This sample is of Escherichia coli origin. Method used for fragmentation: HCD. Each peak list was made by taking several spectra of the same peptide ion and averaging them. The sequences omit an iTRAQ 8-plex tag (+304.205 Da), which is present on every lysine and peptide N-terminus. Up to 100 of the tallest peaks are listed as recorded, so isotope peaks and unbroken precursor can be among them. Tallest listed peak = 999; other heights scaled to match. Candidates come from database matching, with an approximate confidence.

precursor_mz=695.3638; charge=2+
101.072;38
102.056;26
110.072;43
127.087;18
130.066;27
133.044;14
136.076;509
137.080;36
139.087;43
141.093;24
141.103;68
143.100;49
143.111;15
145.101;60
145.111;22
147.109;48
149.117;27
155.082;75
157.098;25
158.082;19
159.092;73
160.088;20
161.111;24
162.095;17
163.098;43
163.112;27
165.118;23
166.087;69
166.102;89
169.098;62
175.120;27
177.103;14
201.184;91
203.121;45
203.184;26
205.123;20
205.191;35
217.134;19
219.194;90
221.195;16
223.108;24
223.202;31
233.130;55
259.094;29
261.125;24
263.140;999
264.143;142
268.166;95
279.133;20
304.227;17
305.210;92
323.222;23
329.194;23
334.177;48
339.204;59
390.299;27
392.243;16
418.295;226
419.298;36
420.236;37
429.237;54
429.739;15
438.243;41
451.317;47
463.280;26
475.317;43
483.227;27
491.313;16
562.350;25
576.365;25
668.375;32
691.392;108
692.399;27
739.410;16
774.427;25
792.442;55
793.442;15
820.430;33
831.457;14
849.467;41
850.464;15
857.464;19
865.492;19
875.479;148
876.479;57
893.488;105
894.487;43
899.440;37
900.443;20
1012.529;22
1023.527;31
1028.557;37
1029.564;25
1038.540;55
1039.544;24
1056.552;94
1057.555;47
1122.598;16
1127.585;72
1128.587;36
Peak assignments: 166.087 = y1+ +F, 263.140 = y2+ +P, 334.177 = y3+ +A, 418.295 = b1+ +I, 475.317 = b2+ +G, 576.365 = b3+ +T, 691.392 = b4+ +D, 792.442 = b5+ +T, 893.488 = b6+ +T, 1056.552 = b7+ +Y, 1127.585 = b8+ +A, 774.427 = b5-H2O+, 875.479 = b6-H2O+, 1038.540 = b7-H2O+, 390.299 = a1+, 865.492 = a6+, 1028.557 = a7+, 141.103 = internal AP-CO, 169.098 = internal AP, 136.076 = imm Y, 305.210 = whole tag, 137.080 = imm Y isotope, 264.143 = y2+ isotope, 419.298 = b1+ isotope, 692.399 = b4+ isotope, 793.442 = b5+ isotope, 876.479 = b6-H2O+ isotope, 894.487 = b6+ isotope, 1029.564 = a7+ isotope, 1039.544 = b7-H2O+ isotope, 1057.555 = b7+ isotope, 1128.587 = b8+ isotope
Hits:
1. IGTDTTYAPF: 99%
Theoretical neutral mass: 1388.7131 Da | Intensity explained: 60% | From protein: Lysine/arginine/ornithine-binding periplasmic protein (argT, P09551) | Taxon: Escherichia coli | Residues the ladder does not order: none